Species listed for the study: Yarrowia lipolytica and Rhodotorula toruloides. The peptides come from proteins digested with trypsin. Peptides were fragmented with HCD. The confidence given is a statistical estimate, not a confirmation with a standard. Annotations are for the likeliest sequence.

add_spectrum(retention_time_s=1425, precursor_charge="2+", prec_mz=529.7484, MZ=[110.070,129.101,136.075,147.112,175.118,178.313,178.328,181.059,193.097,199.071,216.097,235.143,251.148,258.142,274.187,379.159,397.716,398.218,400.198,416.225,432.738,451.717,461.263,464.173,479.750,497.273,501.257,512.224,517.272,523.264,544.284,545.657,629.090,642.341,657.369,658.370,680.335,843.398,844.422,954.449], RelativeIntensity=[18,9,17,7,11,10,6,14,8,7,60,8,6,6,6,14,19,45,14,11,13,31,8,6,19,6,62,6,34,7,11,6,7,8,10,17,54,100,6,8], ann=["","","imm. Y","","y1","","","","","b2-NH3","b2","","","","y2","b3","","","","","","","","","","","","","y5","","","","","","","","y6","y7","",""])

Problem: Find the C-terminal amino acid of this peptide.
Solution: R = arginine.

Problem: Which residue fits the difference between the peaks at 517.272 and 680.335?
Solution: Gap: 163.063 | Match: tyrosine (Y) | Residue mass: 163.063

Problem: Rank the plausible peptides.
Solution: SQYYGGEVR
Match probability: 99%